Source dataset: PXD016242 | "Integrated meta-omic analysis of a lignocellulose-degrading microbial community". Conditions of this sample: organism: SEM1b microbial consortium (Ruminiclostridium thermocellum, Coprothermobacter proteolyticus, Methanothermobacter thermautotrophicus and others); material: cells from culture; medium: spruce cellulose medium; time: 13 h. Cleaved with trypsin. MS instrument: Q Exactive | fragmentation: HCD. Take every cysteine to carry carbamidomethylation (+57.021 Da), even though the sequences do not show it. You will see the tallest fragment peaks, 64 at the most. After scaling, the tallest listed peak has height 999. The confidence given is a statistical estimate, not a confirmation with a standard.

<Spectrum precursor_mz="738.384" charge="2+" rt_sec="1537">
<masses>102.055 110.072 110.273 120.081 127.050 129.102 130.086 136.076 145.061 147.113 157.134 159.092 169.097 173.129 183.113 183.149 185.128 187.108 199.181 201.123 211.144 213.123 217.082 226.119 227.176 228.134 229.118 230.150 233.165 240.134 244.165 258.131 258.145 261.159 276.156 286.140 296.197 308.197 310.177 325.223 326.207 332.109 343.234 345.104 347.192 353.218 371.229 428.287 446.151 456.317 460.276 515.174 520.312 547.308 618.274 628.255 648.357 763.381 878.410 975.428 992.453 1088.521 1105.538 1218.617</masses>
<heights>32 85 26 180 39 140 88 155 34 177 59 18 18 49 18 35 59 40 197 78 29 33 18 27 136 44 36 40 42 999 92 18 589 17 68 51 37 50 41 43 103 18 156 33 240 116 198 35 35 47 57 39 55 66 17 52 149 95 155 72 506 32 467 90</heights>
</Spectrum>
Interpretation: GSLLLNDDTSIAEK
Confidence: almost certain, 99%
PTMs: none | Molecular formula: C62H106N16O25 | Calculated monoisotopic mass: 1474.7515 Da | Protein: Single cache domain-containing protein (Cthe_3062, A3DJX9) | Observed mass: 1474.753 Da
Fragment matches: 102.055 [imm(E)], 127.050 [b2-H2O], 129.102 [y1-H2O], 130.086 [y1-NH3], 145.061 [b2], 147.113 [y1], 157.134 [internal-IA-CO], 173.129 [internal-SL-CO], 183.113 [internal-SL-H2O], 185.128 [internal-IA], 199.181 [internal-LL-CO], 201.123 [internal-SL], 217.082 [internal-DT], 227.176 [internal-LL], 228.134 [internal-LN], 230.150 [a3], 240.134 [b3-H2O], 258.145 [b3], 276.156 [y2], 332.109 [internal-DDT], 343.234 [a4], 345.104 [internal-NDD], 347.192 [y3], 353.218 [b4-H2O], 371.229 [b4], 446.151 [internal-NDDT], 460.276 [y4], 547.308 [y5], 648.357 [y6], 763.381 [y7], 878.410 [y8], 975.428 [y9-NH3], 992.453 [y9], 1105.538 [y10], 1218.617 [y11]